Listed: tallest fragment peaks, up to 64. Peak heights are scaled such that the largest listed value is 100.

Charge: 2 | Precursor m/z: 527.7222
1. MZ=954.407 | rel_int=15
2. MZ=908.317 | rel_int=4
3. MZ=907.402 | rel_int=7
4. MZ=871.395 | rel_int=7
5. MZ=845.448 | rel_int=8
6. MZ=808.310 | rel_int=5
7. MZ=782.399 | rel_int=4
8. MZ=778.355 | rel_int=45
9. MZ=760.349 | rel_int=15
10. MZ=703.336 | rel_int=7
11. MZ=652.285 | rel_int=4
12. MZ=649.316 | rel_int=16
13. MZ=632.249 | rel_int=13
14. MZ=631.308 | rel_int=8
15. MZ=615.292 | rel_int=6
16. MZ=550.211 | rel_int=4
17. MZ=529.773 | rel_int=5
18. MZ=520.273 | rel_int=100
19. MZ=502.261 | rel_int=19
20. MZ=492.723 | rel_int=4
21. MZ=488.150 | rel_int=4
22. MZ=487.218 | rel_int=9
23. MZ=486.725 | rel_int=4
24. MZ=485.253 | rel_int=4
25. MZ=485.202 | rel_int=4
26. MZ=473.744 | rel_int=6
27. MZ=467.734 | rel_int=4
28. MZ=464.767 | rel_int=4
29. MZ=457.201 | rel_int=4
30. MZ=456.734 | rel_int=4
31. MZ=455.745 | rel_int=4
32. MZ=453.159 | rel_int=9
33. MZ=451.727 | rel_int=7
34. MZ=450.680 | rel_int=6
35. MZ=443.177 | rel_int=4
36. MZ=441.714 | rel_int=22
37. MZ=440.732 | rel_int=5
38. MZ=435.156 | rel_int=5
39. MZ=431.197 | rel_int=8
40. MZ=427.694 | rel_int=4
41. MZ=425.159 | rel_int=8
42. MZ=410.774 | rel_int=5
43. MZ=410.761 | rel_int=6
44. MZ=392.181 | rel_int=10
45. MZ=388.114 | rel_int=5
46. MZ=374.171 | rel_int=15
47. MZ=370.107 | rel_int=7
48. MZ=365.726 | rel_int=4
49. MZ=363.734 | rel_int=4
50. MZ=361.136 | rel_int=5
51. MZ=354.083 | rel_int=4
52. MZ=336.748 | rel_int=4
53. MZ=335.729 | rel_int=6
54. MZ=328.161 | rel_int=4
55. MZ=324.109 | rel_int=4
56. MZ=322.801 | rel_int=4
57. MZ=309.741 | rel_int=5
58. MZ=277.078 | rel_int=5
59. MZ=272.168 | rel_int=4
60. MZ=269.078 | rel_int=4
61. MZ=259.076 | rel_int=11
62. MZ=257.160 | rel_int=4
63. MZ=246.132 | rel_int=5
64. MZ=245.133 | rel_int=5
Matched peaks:
y4: 520.273
y5: 649.316
y6: 778.355
b7: 908.317
y4-H2O: 502.261
y5-H2O: 631.308
y6-H2O: 760.349
y7-H2O: 907.402
b2-H2O: 259.076
b3-H2O: 388.114
int. EPF: 374.171
Candidate sequences:
1) EM[+15.9949]EEPFEK (99%)
Formula: C45H67N9O18S
Calculated mass: 1053.4325 Da
Bonds covered: 4 of 7
From protein: Adenylosuccinate lyase (ADSL, A3KN12)
Protein positions: 283-290
Taxon: Bos taurus
Precursor neutral mass: 1053.430 Da
Order not fixed by the main ion series: E1-M2, P5-E7

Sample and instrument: Biological source: Bos taurus. The protein sample was treated with trypsin for digestion. The spectra were recorded on timsTOF Pro.